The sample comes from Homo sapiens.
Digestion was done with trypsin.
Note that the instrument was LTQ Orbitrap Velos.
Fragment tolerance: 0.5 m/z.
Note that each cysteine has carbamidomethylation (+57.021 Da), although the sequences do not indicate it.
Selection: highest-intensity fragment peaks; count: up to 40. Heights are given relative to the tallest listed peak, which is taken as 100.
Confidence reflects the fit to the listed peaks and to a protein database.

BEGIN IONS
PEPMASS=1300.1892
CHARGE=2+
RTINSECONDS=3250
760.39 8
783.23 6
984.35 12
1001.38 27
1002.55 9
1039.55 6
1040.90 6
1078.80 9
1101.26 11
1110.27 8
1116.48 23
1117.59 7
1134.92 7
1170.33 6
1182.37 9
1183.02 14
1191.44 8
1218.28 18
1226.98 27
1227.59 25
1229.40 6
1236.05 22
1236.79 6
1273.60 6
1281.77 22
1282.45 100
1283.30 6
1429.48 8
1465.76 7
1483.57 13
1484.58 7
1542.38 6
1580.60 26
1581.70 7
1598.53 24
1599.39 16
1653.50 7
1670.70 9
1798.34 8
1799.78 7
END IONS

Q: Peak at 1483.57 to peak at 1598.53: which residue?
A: Gap 114.96: aspartate (D), residue mass 115.03.

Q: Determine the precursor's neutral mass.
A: 2598.364 Da, obtained as 2 × (m/z − 1.00728).

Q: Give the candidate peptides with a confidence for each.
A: EALEKTEKQLEAIDQLHLEYAK, probability 99%

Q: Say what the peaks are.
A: y6 760.39, b7-H2O 783.23, y8-NH3 984.35, y8 1001.38, y8 M+1 1002.55, b9-H2O 1039.55, y18²⁺ 1078.80, y9 1116.48, y9 M+1 1117.59, b10 1170.33, y10 1229.40, y21²⁺ 1236.05, b11-NH3 1282.45, b11-NH3 M+1 1283.30, y12 1429.48, b13-H2O 1465.76, b13 1483.57, b13 M+1 1484.58, b14-H2O 1580.60, b14 1598.53, b14 M+1 1599.39, y14 1670.70

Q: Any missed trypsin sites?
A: 2 altogether: after K5 and K8.

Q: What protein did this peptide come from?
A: Alpha-actinin-4 (ACTN4, O43707), residues 514 to 535.